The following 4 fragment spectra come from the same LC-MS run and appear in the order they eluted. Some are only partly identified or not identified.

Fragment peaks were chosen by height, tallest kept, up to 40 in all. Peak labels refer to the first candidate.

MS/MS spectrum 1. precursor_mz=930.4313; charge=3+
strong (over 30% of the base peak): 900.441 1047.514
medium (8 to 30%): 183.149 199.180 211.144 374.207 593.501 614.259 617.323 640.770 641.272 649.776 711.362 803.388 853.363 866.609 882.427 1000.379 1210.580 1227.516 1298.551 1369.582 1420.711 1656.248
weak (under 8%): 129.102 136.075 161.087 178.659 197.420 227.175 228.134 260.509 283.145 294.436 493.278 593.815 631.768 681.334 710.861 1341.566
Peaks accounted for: 617.32: y(7), 803.39: y(9) +GE, 900.44: y(10) +P, 1047.51: y(11) +F, 1210.58: y(12) +Y, 1420.71: y(14) +PL, 710.86: y(14)++, 1000.38: b(9), 1227.52: b(11) +LN, 614.26: b(11)++, 1298.55: b(12) +A, 649.78: b(12)++, 1369.58: b(13) +A, 129.10: y(1)-H2O, 882.43: y(10)-H2O, 640.77: b(12)-H2O++, 641.27: b(12)-NH3++, 183.15: internal PL-CO, 211.14: internal PL, 228.13: internal LN, 374.21: internal PLY, 136.08: imm(Y), 711.36: y(14)++ M+1
Rank 1: ETSQAAHDC(+57.02)LNAAPLYFPGEGAEGGVK
ID confidence: 0.90

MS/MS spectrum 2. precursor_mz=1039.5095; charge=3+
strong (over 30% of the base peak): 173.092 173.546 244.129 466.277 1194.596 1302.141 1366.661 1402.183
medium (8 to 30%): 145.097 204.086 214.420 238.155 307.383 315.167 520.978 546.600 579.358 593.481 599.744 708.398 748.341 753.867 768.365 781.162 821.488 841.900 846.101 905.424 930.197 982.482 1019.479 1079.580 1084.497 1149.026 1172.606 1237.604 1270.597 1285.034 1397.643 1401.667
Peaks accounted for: 466.28: y(4), 579.36: y(5) +L, 708.40: y(6) +E, 821.49: y(7) +L, 1079.58: y(9) +EE, 1194.60: y(10) +D, 1172.61: y(19)++, 1401.67: y(23)++, 173.09: b(2) +TA, 244.13: b(3) +A, 315.17: b(4) +A, 1397.64: b(13), 905.42: b(16)++ +HFQ, 1019.48: b(18)++ +LD, 145.10: a(2)
Rank 1: TAAAAED(+14.02)EPREELHFQLDEELELPPPR
ID confidence: 0.15
Other possibilities: TAAAAE(+14.02)DEPREELHFQLDEELELPPPR, 0.10; TAAAAEDE(+14.02)PREELHFQLDEELELPPPR, 0.10
The site of the modification is ambiguous.

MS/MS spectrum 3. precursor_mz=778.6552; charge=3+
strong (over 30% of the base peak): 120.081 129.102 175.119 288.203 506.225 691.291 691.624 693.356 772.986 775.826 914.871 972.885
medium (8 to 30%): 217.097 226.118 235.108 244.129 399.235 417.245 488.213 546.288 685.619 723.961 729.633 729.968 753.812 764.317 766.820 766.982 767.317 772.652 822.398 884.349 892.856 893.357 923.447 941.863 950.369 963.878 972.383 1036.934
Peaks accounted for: 175.12: y(1) +R, 288.20: y(2) +L, 417.25: y(3) +E, 546.29: y(4) +E, 693.36: y(5) +F, 822.40: y(6) +E, 923.45: y(7) +T, 775.83: y(12)++, 914.87: y(14)++ +YD, 972.38: y(15)++ +D, 691.29: y(16)+++ +K, 729.63: y(17)+++ +D, 506.23: b(4), 399.24: y(3)-H2O, 766.82: y(12)-H2O++, 767.32: y(12)-NH3++, 963.88: y(15)-NH3++, 488.21: b(4)-H2O, 235.11: a(2), 772.65: precursor-H2O+++, 772.99: precursor-NH3+++, 244.13: internal DK, 120.08: imm(F), 691.62: y(16)+++ M+1, 729.97: y(17)+++ M+1, 972.89: y(15)++ M+1
Rank 1: FDKDYDFEQANTEFEELR and a calcium ion in place of two protons (+37.947 Da), position not fixed by the fragments
ID confidence: 0.90

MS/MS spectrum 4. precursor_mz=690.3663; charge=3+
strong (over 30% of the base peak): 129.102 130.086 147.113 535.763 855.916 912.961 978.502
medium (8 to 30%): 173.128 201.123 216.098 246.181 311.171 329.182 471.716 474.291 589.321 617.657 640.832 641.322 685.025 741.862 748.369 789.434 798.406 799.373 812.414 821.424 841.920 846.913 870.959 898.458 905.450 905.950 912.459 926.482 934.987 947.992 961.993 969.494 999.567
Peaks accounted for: 147.11: y(1) +K, 246.18: y(2) +V, 474.29: y(4) +DI, 589.32: y(5) +D, 789.43: y(7) +SI, 999.57: y(9) +PL, 821.42: y(14)++, 870.96: y(15)++ +V, 934.99: y(16)++ +Q, 978.50: y(17)++ +S, 201.12: b(2) +LS, 329.18: b(3) +Q, 535.76: b(9)++, 640.83: b(11)++ +PL, 798.41: b(14)++ +SID, 855.92: b(15)++ +D, 912.46: b(16)++ +I, 961.99: b(17)++ +V, 129.10: y(1)-H2O, 130.09: y(1)-NH3, 812.41: y(14)-H2O++, 926.48: y(16)-NH3++, 969.49: y(17)-H2O++, 311.17: b(3)-H2O, 846.91: b(15)-H2O++, 173.13: a(2), 216.10: internal SQ, 912.96: b(16)++ M+1
Rank 1: LSQVYIAEKPLSIDDIVK with a calcium ion in place of two protons (+37.947 Da) (unlocalised)
ID confidence: 0.90

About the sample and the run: The protease here was trypsin. Tandem mass spectra were obtained on Orbitrap Fusion.